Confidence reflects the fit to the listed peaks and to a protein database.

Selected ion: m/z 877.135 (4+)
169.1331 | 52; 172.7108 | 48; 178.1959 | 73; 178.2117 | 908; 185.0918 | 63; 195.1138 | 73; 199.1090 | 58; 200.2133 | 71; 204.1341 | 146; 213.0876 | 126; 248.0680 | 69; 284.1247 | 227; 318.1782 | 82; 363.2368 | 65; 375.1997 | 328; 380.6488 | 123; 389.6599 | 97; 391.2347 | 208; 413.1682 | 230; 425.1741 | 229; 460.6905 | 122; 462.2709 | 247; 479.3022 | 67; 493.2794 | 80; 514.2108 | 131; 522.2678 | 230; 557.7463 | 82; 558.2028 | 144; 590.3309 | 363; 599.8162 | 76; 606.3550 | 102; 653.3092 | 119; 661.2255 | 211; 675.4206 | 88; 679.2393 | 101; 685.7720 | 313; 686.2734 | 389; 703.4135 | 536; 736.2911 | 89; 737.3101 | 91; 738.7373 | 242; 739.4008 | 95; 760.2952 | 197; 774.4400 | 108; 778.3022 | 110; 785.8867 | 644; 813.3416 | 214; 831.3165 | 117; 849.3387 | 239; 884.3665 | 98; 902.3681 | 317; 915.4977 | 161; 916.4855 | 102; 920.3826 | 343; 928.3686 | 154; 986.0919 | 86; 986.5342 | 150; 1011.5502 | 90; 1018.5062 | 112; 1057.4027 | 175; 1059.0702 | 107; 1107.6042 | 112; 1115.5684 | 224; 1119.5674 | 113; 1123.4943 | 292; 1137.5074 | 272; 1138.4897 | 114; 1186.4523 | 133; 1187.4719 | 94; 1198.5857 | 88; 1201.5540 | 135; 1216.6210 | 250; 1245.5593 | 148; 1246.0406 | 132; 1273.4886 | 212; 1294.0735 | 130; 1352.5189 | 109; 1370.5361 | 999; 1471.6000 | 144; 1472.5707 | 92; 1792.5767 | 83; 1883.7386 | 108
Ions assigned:
y2 +GK	204.1341
y3 +N	318.1782
y4 +G	375.1997
y5 +F	522.2678
y6 +M	653.3092
y7 +C[Carbamidomethyl]	813.3416
y8 +D	928.3686
y9 +E	1057.4027
y10 +E	1186.4523
y11 +S	1273.4886
y12 +P	1370.5361
y12^2	685.7720
y13 +T	1471.6000
y13^2	736.2911
y17	1883.7386
b2 +C[Carbamidomethyl]S	248.0680
b7	679.2393
b8 +V	778.3022
b9 +A	849.3387
b10 +A	920.3826
y12-H2O	1352.5189
b7-H2O	661.2255
b8-H2O	760.2952
b9-H2O	831.3165
b10-H2O	902.3681
int PDA	284.1247
int PPPV	391.2347
int PDAE	413.1682
int PPPVA	462.2709
int PPVAQ	493.2794
int PSEED	558.2028
int PPPVAQ	590.3309
y12^2+i	686.2734
Candidate sequences:
#1 C[Carbamidomethyl]SGTEGSVAAPPPVAQLPDAETPSEEDC[Carbamidomethyl]MFGNGK, probability 0.99
PTMs: carbamidomethylation on C1 and carbamidomethylation on C28; Bond coverage: 18 of 33; From protein: Plasminogen (PLG, P12545); Protein's organism: Macaca mulatta; Neutral mass: 3504.511 Da; Order not shown by the fragments: C1-S2, G3-S7, P11-L17, P18-E21, G33-K34

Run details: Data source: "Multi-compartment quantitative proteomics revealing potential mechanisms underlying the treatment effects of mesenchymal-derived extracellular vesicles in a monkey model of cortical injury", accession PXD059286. Source organism: Macaca mulatta. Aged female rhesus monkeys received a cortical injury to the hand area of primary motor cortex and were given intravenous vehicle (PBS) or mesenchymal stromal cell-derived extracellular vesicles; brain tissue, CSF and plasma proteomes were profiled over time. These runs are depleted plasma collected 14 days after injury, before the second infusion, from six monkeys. Conditions of this sample: material: depleted plasma; health: cortical injury of primary motor cortex; time: 14 days after injury (before second infusion). The peptides come from proteins digested with trypsin. Instrument used: Orbitrap Fusion Lumos. Fragmentation used: HCD.